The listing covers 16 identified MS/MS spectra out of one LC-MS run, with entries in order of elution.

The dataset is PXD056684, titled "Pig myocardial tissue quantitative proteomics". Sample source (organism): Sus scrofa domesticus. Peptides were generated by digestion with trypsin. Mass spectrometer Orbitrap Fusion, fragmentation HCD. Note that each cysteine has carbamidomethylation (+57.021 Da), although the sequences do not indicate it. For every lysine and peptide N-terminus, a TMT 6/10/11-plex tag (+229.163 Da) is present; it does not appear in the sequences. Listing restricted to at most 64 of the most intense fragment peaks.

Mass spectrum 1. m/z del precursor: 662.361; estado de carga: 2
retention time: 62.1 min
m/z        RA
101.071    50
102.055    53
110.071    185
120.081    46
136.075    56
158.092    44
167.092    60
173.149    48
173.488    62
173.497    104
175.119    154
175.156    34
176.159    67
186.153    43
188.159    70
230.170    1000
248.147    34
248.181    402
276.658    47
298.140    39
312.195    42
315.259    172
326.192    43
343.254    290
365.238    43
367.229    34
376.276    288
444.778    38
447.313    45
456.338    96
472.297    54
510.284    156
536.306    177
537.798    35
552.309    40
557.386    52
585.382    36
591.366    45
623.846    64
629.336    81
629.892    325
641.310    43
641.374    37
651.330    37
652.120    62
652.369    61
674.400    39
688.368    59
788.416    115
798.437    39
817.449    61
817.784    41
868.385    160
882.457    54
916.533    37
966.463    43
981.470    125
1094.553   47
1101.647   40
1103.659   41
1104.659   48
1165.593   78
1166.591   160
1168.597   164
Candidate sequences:
1) LIGCDCK: firm, 99%
Molecular formula: C50[13C]8H100N12[15N]2O16S2
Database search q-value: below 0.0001
Annotated peaks: 230.170 -> intact tag | 315.259 -> a1 | 343.254 -> b1 | 376.276 -> y1 | 456.338 -> b2 | 536.306 -> y2 | 651.330 -> y3 | 788.416 -> b5 | 868.385 -> y5 | 981.470 -> y6

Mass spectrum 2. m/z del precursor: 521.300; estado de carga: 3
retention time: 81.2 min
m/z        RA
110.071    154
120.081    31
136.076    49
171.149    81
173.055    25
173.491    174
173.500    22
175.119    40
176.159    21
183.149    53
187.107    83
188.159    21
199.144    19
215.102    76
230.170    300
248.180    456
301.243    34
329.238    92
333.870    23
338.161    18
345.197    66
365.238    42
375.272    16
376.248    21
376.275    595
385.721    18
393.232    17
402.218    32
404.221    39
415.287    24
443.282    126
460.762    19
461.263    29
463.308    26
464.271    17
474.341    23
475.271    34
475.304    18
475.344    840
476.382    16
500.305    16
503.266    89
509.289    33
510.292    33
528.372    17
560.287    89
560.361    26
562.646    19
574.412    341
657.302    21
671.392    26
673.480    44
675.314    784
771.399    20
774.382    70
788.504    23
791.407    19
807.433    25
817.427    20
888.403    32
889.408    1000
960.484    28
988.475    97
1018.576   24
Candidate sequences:
1) DGTGDVDVVVK: firm, 99%
Molecular formula: C62[13C]8H118N14[15N]2O23
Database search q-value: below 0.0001
Annotated peaks: 171.149 -> int VV-CO | 173.055 -> int GD | 187.107 -> int DV-CO | 199.144 -> int VV | 215.102 -> int DV | 230.170 -> intact tag | 345.197 -> b1 | 376.275 -> y1 | 402.218 -> b2 | 475.271 -> a3 | 475.344 -> y2 | 503.266 -> b3 | 560.287 -> b4 | 574.412 -> y3 | 657.302 -> b5-H2O | 673.480 -> y4 | 675.314 -> b5 | 774.382 -> b6 | 788.504 -> y5 | 889.408 -> b7 | 960.484 -> a8 | 988.475 -> b8

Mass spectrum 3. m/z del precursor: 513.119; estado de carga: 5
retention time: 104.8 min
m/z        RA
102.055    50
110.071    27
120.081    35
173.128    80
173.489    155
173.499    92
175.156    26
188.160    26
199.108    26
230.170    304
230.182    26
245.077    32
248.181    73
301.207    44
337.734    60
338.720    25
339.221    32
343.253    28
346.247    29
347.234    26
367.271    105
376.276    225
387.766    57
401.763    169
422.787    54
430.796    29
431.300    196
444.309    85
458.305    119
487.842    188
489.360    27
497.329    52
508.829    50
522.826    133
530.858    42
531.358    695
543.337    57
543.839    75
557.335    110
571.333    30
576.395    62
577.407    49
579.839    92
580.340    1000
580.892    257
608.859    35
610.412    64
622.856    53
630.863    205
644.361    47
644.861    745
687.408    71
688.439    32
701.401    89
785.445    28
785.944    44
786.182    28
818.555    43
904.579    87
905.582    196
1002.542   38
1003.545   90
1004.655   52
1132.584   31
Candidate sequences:
1) SKQLEDELVSLQKK: firm, 99%
Molecular formula: C103[13C]16H205N23[15N]4O33
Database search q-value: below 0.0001
Annotated peaks: 102.055 -> imm(E) | 230.170 -> intact tag | 245.077 -> int ED | 337.734 -> b2++ | 367.271 -> y2++ | 376.276 -> y1 | 401.763 -> b3++ | 422.787 -> y3-NH3++ | 431.300 -> y3++ | 458.305 -> b4++ | 487.842 -> y4++ | 522.826 -> b5++ | 531.358 -> y5++ | 571.333 -> b6-H2O++ | 580.340 -> b6++ | 580.892 -> y6++ | 644.861 -> b7++ | 701.401 -> b8++ | 785.445 -> b10-H2O++ | 785.944 -> b10-NH3++

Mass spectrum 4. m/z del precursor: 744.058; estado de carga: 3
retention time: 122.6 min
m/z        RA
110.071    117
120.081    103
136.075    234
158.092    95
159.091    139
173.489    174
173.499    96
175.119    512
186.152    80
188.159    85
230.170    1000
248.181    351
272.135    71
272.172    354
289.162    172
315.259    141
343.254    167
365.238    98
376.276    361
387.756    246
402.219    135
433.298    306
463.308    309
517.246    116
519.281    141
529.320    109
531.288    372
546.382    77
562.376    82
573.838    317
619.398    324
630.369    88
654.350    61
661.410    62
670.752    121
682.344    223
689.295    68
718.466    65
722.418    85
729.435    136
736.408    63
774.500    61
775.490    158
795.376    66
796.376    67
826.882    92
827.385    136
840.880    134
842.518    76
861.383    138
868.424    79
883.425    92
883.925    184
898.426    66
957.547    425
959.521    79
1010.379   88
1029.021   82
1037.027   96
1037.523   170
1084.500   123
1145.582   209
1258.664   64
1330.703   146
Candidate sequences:
1) GTMYWTDSGLDKIER: good, 90%
Molecular formula: C93[13C]8H158N22[15N]2O30S
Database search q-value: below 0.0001
Annotated peaks: 136.075 -> imm(Y) | 158.092 -> y1-NH3 | 159.091 -> imm(W) | 175.119 -> y1 | 230.170 -> intact tag | 387.756 -> y4++ | 519.281 -> b3 | 573.838 -> y8++ | 654.350 -> a4 | 682.344 -> b4 | 774.500 -> y4 | 868.424 -> b5 | 1084.500 -> b7

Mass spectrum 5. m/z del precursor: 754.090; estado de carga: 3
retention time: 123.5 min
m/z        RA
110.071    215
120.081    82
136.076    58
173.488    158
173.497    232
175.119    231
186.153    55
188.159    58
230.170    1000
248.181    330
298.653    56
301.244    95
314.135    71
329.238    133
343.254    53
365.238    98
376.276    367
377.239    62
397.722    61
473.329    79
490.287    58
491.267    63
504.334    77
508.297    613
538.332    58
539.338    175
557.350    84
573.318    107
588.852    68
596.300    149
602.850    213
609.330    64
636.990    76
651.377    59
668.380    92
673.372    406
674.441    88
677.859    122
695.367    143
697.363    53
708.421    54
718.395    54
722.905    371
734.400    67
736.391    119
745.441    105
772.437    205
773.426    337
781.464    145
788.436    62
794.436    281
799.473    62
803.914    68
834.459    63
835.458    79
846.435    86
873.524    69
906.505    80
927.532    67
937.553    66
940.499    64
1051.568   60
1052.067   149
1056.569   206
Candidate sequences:
1) SSSINKEPICLPGIMR: good, 90%
Molecular formula: C92[13C]8H172N24[15N]2O28S2
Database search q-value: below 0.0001
Annotated peaks: 175.119 -> y1 | 230.170 -> intact tag | 491.267 -> b3 | 538.332 -> b6++ | 573.318 -> y5 | 602.850 -> b7++ | 651.377 -> b8++ | 718.395 -> b5 | 846.435 -> y7 | 1056.569 -> y9

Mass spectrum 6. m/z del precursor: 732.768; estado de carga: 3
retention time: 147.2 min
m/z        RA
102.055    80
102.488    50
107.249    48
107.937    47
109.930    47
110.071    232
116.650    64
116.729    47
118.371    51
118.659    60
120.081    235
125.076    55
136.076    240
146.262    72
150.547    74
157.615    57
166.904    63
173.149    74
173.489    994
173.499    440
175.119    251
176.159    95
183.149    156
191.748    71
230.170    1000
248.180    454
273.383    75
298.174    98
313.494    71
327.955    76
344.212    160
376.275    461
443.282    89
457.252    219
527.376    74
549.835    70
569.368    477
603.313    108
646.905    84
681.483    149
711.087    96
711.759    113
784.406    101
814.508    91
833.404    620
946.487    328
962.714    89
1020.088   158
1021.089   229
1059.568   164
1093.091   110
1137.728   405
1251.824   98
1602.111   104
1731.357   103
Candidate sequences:
1) NVCTELLPLIKPQGR: firm, 99%
Molecular formula: C92[13C]8H172N24[15N]2O26S
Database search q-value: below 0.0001
Annotated peaks: 102.055 -> imm(E) | 175.119 -> y1 | 230.170 -> intact tag | 344.212 -> b1 | 443.282 -> b2 | 457.252 -> y4 | 569.368 -> y8++ | 603.313 -> b3 | 681.483 -> int PLIK | 814.508 -> y5 | 833.404 -> b5 | 946.487 -> b6 | 1059.568 -> b7 | 1137.728 -> y8

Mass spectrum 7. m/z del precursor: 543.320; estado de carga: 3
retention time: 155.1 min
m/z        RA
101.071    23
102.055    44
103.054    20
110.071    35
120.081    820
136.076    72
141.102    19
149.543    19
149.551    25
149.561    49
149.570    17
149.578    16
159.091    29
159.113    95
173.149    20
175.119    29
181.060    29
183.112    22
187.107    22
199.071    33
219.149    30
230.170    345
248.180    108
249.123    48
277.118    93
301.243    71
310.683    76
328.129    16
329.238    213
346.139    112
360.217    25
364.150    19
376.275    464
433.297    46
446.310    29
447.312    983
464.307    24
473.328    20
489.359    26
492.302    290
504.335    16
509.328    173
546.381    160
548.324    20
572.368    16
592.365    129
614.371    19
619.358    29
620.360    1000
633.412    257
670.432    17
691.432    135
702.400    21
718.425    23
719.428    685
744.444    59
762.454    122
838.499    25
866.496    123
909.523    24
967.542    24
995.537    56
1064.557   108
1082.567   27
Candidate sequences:
1) VYQVFESVAK: firm, 99%
Molecular formula: C71[13C]8H124N14[15N]2O20
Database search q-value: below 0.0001
Protein: 2-methoxy-6-polyprenyl-1,4-benzoquinol methylase, mitochondrial (COQ5, F1RJK0)
Protein's organism: Sus scrofa
Annotated peaks: 101.071 -> imm(Q) | 102.055 -> imm(E) | 120.081 -> imm(F) | 136.076 -> imm(Y) | 159.113 -> int SV-CO | 187.107 -> int SV | 230.170 -> intact tag | 249.123 -> int FE-CO | 277.118 -> int FE | 301.243 -> a1 | 329.238 -> b1 | 346.139 -> int FES-H2O | 364.150 -> int FES | 376.275 -> y1 | 447.312 -> y2 | 464.307 -> a2 | 492.302 -> b2 | 546.381 -> y3 | 592.365 -> a3 | 620.360 -> b3 | 633.412 -> y4 | 691.432 -> a4 | 702.400 -> b4-NH3 | 719.428 -> b4 | 744.444 -> y5-H2O | 762.454 -> y5 | 838.499 -> a5 | 866.496 -> b5 | 909.523 -> y6 | 967.542 -> a6 | 995.537 -> b6 | 1064.557 -> b7-H2O | 1082.567 -> b7

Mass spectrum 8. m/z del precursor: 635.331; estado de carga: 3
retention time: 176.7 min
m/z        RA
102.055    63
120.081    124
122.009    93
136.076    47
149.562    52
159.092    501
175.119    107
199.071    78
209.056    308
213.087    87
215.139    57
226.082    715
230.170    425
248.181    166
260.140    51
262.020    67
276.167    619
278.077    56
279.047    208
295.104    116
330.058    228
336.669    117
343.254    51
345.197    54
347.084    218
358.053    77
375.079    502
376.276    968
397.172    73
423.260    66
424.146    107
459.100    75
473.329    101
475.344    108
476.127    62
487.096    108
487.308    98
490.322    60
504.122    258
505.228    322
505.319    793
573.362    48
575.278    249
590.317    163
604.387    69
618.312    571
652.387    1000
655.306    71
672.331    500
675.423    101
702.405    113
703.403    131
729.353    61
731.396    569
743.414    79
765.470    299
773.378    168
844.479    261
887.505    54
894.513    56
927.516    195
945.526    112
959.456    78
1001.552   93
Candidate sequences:
1) DCLILTWTPPSDTR: firm, 99%
Molecular formula: C81[13C]4H135N20[15N]O26S
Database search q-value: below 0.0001
Annotated peaks: 159.092 -> imm(W) | 175.119 -> y1 | 230.170 -> intact tag | 276.167 -> y2 | 336.669 -> y6++ | 345.197 -> b1 | 397.172 -> int PPSD | 505.228 -> b2 | 575.278 -> y5 | 590.317 -> a3 | 618.312 -> b3 | 655.306 -> y6-NH3 | 672.331 -> y6 | 703.403 -> a4 | 731.396 -> b4 | 773.378 -> y7 | 844.479 -> b5 | 927.516 -> b6-H2O | 945.526 -> b6 | 959.456 -> y8

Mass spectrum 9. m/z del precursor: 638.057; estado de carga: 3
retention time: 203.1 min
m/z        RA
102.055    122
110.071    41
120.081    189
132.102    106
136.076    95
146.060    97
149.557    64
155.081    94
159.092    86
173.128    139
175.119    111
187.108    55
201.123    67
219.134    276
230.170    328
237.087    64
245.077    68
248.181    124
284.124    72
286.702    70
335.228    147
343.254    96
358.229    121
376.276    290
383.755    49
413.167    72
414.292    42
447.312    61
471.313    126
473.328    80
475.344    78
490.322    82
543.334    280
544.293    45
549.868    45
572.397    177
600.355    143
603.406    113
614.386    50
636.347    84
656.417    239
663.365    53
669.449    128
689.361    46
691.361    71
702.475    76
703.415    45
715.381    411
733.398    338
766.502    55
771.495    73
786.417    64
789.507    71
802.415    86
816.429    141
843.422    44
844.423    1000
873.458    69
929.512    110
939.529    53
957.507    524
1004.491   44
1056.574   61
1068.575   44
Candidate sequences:
1) IFLVSVEEPPPVK: firm, 99%
Molecular formula: C86[13C]8H152N16[15N]2O23
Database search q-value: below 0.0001
Annotated peaks: 102.055 -> imm(E) | 120.081 -> imm(F) | 230.170 -> intact tag | 286.702 -> y3++ | 335.228 -> y4++ | 343.254 -> b1 | 376.276 -> y1 | 383.755 -> y5++ | 475.344 -> y2 | 490.322 -> b2 | 572.397 -> y3 | 603.406 -> b3 | 669.449 -> y4 | 702.475 -> b4 | 703.415 -> y11-NH3++ | 766.502 -> y5 | 771.495 -> b5-H2O | 789.507 -> b5

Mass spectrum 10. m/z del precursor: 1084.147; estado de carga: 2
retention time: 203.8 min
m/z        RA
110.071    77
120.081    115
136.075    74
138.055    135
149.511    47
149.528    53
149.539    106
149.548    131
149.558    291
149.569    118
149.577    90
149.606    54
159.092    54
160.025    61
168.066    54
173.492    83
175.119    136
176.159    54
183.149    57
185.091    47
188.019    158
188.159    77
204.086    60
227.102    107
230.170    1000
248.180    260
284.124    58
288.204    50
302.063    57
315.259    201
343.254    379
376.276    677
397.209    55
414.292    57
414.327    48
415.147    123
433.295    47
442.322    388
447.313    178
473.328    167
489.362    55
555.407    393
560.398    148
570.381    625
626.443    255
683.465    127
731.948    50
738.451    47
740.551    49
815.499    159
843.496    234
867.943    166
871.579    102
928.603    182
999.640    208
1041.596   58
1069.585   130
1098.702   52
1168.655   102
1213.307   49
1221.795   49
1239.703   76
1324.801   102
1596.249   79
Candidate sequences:
1) IVLAGCPEVAGPTLLAK: firm, 99%
Molecular formula: C93[13C]8H173N21[15N]2O26S
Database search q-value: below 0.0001
Annotated peaks: 227.102 -> int PE | 230.170 -> intact tag | 315.259 -> a1 | 343.254 -> b1 | 376.276 -> y1 | 397.209 -> int PEVA | 414.327 -> a2 | 442.322 -> b2 | 447.313 -> y2 | 555.407 -> b3 | 560.398 -> y3 | 626.443 -> b4 | 683.465 -> b5 | 815.499 -> a6 | 843.496 -> b6 | 871.579 -> y6 | 928.603 -> y7 | 999.640 -> y8 | 1041.596 -> a8 | 1069.585 -> b8 | 1098.702 -> y9 | 1168.655 -> b9 | 1239.703 -> b10 | 1324.801 -> y11

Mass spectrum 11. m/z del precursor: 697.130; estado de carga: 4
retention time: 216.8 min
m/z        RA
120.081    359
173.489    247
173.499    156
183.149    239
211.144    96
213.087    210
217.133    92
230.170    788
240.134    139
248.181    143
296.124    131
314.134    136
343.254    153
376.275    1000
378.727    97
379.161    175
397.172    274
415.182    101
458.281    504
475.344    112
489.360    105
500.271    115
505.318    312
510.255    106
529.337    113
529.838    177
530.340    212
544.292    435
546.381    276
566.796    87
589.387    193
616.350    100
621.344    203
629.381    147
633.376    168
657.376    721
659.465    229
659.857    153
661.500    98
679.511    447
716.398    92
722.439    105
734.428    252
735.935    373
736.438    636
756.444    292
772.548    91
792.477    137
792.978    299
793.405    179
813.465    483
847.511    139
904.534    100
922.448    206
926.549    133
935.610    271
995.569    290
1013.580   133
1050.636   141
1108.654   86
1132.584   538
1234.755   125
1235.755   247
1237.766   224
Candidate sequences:
1) AENIVGLSLPDTTIPIECQEK: firm, 99%
Molecular formula: C116[13C]8H207N27[15N]2O40S
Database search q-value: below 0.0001
Annotated peaks: 230.170 -> intact tag | 296.124 -> int PDT-H2O | 314.134 -> int PDT | 376.275 -> y1 | 415.182 -> int PDTT | 505.318 -> y2 | 544.292 -> b3 | 566.796 -> y7++ | 616.350 -> y3-NH3 | 629.381 -> a4 | 633.376 -> y3 | 657.376 -> b4 | 756.444 -> b5 | 793.405 -> y4 | 813.465 -> b6 | 922.448 -> y5 | 926.549 -> b7 | 995.569 -> b8-H2O | 1013.580 -> b8 | 1108.654 -> b9-H2O | 1132.584 -> y7

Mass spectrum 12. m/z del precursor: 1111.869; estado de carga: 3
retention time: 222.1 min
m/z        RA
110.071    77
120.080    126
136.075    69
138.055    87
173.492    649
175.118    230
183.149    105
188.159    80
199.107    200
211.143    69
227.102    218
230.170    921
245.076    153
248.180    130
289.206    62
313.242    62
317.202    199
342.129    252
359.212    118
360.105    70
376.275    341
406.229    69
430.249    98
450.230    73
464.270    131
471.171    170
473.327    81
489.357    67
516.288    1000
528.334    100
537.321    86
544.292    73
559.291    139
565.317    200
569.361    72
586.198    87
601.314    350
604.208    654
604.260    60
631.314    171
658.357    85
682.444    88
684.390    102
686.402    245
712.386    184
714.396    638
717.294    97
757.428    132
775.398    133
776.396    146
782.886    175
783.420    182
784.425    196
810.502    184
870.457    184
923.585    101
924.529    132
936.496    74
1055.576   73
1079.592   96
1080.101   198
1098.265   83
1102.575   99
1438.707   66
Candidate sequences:
1) EANGLPLMESNCFDPNKIQLPEDED: good, 90%
Molecular formula: C137[13C]8H227N33[15N]2O50S2
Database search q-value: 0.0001
Protein: NADH dehydrogenase [ubiquinone] 1 beta subcomplex subunit 11, mitochondrial (NDUFB11, A0A8D0XB90)
Protein's organism: Sus scrofa
Annotated peaks: 120.080 -> imm(F) | 230.170 -> intact tag | 245.076 -> y2-H2O | 342.129 -> int PED | 359.212 -> b1 | 360.105 -> y3-H2O | 430.249 -> b2 | 471.171 -> int PEDE | 544.292 -> b3 | 569.361 -> int PNK | 586.198 -> y5-H2O | 601.314 -> b4 | 604.208 -> y5 | 682.444 -> int PNKI | 684.390 -> int DPNK | 686.402 -> a5 | 714.396 -> b5 | 717.294 -> y6 | 810.502 -> int PNKIQ | 923.585 -> int PNKIQL | 924.529 -> b7 | 1055.576 -> b8

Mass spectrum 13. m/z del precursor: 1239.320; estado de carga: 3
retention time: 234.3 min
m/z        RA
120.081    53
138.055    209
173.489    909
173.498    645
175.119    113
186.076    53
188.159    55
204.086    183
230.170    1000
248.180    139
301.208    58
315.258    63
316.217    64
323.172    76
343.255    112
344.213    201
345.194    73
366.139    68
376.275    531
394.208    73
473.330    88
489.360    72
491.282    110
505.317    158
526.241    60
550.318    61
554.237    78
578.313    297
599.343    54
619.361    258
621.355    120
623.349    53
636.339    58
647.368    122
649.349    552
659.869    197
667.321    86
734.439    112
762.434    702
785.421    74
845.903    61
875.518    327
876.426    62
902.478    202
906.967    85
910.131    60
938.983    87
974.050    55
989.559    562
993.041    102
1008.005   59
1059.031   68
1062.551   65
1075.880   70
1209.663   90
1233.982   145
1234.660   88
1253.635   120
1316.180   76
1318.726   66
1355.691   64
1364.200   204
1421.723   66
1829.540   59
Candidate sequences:
1) NFSAIINPPQACILAVGASEDRLFPADNEK: good, 90%
Molecular formula: C159[13C]8H265N41[15N]2O50S
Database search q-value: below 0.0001
Annotated peaks: 120.081 -> imm(F) | 230.170 -> intact tag | 316.217 -> a1 | 323.172 -> int PPQ | 344.213 -> b1 | 376.275 -> y1 | 394.208 -> y5-H2O++ | 491.282 -> b2 | 505.317 -> y2 | 550.318 -> a3 | 554.237 -> int PPQAC | 578.313 -> b3 | 619.361 -> y3 | 621.355 -> a4 | 649.349 -> b4 | 659.869 -> y9++ | 667.321 -> int PPQACI | 734.439 -> a5 | 762.434 -> b5 | 875.518 -> b6 | 902.478 -> y6 | 938.983 -> y15++ | 989.559 -> b7 | 1318.726 -> y9 | 1355.691 -> y23-NH3++ | 1364.200 -> y23++

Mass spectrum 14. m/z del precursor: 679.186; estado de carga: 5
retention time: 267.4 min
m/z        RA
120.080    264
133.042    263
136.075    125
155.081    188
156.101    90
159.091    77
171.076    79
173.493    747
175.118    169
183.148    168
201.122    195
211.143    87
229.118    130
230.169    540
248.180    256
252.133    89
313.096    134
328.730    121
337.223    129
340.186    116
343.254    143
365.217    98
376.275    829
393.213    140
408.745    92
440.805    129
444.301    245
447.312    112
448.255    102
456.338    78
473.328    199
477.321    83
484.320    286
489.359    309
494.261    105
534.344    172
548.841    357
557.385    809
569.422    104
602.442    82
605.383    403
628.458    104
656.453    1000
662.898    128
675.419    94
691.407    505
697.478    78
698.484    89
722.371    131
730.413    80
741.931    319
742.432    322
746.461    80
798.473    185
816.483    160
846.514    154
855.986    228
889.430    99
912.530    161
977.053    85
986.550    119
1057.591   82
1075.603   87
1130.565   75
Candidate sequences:
1) LTLVCSTAPGPLELDLTGDLESFKK: firm, 99%
Molecular formula: C144[13C]12H258N31[15N]3O46S
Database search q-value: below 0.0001
Annotated peaks: 120.080 -> imm(F) | 133.042 -> imm(C(cam)) | 155.081 -> int PG | 183.148 -> int PL-CO | 201.122 -> int LD-CO | 211.143 -> int PL | 229.118 -> int LD | 230.169 -> intact tag | 252.133 -> int PGP | 340.186 -> int PLE | 343.254 -> b1 | 365.217 -> int PGPL | 376.275 -> y1 | 440.805 -> y3++ | 444.301 -> b2 | 484.320 -> y4++ | 494.261 -> int PGPLE | 548.841 -> y5++ | 557.385 -> b3 | 605.383 -> y6++ | 628.458 -> a4 | 656.453 -> b4 | 662.898 -> y7++ | 691.407 -> y8++ | 741.931 -> y9++ | 742.432 -> y9++ isotope | 798.473 -> y10++ | 816.483 -> b5 | 855.986 -> y11++ | 912.530 -> y12++ | 977.053 -> y13++ | 986.550 -> b7-H2O | 1057.591 -> b8-H2O | 1075.603 -> b8

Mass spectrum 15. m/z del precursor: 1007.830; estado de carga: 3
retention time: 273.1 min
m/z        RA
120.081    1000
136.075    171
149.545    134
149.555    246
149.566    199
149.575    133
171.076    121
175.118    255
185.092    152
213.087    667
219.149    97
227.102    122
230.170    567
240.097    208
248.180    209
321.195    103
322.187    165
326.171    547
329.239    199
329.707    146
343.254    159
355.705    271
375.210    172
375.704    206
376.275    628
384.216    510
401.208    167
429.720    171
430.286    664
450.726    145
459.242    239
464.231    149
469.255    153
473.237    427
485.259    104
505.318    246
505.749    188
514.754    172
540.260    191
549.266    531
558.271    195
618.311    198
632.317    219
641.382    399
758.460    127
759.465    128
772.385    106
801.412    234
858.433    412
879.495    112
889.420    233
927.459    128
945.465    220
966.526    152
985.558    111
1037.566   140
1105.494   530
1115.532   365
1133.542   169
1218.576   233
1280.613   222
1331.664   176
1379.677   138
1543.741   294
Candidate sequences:
1) VTPNCGSTSFVVPDLISEQEYFFR: firm, 99%
Molecular formula: C134[13C]4H206N31[15N]O42S
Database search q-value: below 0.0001
Annotated peaks: 120.081 -> imm(F) | 136.075 -> imm(Y) | 175.118 -> y1 | 185.092 -> int PD-CO | 213.087 -> int PD | 230.170 -> intact tag | 322.187 -> y2 | 326.171 -> int PDL | 329.239 -> b1 | 430.286 -> b2 | 469.255 -> y3 | 632.317 -> y4 | 641.382 -> b4 | 801.412 -> b5 | 858.433 -> b6 | 889.420 -> y6 | 927.459 -> b7-H2O | 945.465 -> b7 | 1105.494 -> y8 | 1115.532 -> b9-H2O | 1133.542 -> b9 | 1218.576 -> y9 | 1280.613 -> b10 | 1331.664 -> y10 | 1379.677 -> b11 | 1543.741 -> y12

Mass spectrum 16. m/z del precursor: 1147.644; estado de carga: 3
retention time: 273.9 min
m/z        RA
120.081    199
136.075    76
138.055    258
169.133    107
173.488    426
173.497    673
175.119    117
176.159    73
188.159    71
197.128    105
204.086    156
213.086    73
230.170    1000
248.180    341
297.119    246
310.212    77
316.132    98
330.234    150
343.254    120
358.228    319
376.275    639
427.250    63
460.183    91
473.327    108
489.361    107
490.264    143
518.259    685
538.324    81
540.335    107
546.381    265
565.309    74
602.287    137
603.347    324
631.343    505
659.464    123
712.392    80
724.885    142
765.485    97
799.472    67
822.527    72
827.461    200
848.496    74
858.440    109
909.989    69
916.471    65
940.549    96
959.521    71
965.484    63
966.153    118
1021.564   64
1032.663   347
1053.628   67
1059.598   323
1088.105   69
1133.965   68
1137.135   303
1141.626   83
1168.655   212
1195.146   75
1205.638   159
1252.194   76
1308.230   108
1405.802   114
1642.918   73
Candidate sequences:
1) QCLPVLLDVGTNNEELLRDPLYIGLK: firm, 99%
Molecular formula: C149[13C]8H260N36[15N]2O45S
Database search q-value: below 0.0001
Annotated peaks: 136.075 -> imm(Y) | 169.133 -> int PV-CO | 197.128 -> int PV | 213.086 -> int DP | 230.170 -> intact tag | 310.212 -> int LPV | 330.234 -> y4++ | 358.228 -> b1 | 376.275 -> y1 | 489.361 -> y2 | 490.264 -> a2 | 518.259 -> b2 | 538.324 -> int PVLLD | 546.381 -> y3 | 603.347 -> a3 | 631.343 -> b3 | 659.464 -> y4 | 765.485 -> y11++ | 799.472 -> a5 | 822.527 -> y5 | 827.461 -> b5 | 940.549 -> b6 | 1032.663 -> y7 | 1053.628 -> b7 | 1137.135 -> y18++ | 1168.655 -> b8 | 1405.802 -> y23++